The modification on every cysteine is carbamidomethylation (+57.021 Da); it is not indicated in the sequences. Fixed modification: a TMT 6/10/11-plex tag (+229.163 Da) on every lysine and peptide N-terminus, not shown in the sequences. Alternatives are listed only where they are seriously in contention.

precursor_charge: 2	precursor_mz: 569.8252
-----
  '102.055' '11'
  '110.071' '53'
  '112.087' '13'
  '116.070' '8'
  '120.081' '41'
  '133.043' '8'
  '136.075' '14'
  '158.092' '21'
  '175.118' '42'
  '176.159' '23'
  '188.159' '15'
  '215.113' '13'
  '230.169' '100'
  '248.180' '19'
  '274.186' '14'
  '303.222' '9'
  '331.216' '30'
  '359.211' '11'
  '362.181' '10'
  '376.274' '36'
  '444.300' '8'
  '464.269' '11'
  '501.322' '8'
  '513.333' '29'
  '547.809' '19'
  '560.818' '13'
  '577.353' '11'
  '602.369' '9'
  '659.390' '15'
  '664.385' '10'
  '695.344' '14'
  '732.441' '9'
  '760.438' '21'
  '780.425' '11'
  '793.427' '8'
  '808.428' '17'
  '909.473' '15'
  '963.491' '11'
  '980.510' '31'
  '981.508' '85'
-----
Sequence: TLGTGTFGR
ID confidence: near certain, 99%
Formula: C47[13C]4H84N13[15N]O15
Calculated monoisotopic mass: 1137.6345 Da
Precursor error: +1.2 ppm
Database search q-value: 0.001
From protein: Uncharacterized protein (NEMVEDRAFT_v1g230515, A7SM62)
Location: 23-31
Measured neutral mass: 1137.636 Da
Fragment ions: 112.087 immonium R-17, 120.081 immonium F, 158.092 y1-17, 175.118 y1, 215.113 y2-17, 230.169 intact tag, 303.222 a1, 331.216 b1, 362.181 y3-17, 444.300 b2, 501.322 b3, 560.818 prec-18^2+, 602.369 b4, 659.390 b5, 695.344 y7, 732.441 a6, 760.438 b6, 808.428 y8

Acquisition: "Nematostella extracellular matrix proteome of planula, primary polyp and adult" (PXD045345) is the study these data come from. Species of origin: Nematostella vectensis. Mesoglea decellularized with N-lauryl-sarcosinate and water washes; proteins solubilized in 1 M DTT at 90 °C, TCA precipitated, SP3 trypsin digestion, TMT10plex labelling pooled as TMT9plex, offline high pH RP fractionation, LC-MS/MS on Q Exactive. Sample conditions: material: decellularized mesoglea (extracellular matrix). Proteins were subjected to digestion with trypsin. Acquisition was done on Q Exactive.